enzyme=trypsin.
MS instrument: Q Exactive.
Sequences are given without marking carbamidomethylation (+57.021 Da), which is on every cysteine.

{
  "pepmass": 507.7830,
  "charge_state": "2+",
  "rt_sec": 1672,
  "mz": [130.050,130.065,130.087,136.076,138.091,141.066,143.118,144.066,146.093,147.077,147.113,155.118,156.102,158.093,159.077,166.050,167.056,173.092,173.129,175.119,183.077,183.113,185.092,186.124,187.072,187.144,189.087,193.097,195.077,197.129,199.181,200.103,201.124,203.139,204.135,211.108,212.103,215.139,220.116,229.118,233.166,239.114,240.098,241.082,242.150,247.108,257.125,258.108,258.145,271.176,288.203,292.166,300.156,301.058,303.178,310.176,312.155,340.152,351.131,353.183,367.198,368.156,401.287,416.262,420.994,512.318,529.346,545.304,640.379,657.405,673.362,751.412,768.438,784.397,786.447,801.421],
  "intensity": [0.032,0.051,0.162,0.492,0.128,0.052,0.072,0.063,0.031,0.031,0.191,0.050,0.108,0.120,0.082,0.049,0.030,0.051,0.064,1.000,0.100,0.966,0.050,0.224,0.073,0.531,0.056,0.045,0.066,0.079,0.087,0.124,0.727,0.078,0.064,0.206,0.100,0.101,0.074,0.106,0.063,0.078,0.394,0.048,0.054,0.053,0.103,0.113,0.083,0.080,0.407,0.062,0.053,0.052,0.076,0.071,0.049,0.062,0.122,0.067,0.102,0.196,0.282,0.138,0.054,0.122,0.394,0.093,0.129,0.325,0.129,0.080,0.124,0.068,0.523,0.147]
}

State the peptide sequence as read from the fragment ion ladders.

Precursor neutral mass is 1013.551 Da (m/z 507.7830, charge state 2+).

y ladder (C-terminus first), start = water + proton (19.018):
y1 175.119: +156.101 = R
y2 288.203: +113.084 = L/I
y3 401.287: +113.084 = L/I
y4 529.346: +128.059 = Q
y5 657.405: +128.059 = Q
y6 786.447: +129.042 = E
Step from the last y ion to MH+: 228.11 = a gap, perhaps D + L/I, or E + V, or M + P

Together the steps give <gap 228.11>EQQLLR, with each open stretch written as its mass. Read L as L or I.

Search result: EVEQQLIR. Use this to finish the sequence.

Gap 228.11 -> EV (228.111)
Peptide mass: 1013.551 Da (calculated).

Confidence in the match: very strong
Peak assignments: y1-NH3 (158.093) | y1 (175.119) | a2 (201.124) | b2-H2O (211.108) | b2 (229.118) | y2-NH3 (271.176) | y2 (288.203) | b3-H2O (340.152) | y3 (401.287) | y4-NH3 (512.318) | y4 (529.346) | y5-NH3 (640.379) | y5 (657.405) | y6-H2O (768.438) | y6 (786.447)